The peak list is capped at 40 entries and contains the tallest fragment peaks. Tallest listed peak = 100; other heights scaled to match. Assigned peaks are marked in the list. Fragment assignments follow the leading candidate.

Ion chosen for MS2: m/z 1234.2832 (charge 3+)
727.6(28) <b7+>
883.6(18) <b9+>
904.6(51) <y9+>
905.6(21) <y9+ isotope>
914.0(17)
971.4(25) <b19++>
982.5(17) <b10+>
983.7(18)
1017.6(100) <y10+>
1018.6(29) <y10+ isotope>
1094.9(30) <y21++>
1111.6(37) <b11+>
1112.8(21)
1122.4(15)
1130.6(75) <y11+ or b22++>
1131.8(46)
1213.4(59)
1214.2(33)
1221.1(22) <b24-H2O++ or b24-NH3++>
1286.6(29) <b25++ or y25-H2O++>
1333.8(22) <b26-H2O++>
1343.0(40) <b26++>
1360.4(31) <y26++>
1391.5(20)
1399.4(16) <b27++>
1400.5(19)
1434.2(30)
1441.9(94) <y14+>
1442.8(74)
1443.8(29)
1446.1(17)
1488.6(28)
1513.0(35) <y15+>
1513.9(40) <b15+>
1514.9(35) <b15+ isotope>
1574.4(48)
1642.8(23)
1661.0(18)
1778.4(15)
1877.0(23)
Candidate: VRDLAGN[+0.9840]GVVESSNNQAIDTM[+15.9949]APTLIISDDNVGAVK [75%]
Measured neutral mass: 3699.828 Da

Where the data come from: The study's record names Bathymodiolus thermophilus and Bathymodiolus azoricus. Conditions of this sample: material: gill tissue. Enzyme: trypsin. Low-resolution MS/MS; allow 0.5 m/z on fragment masses.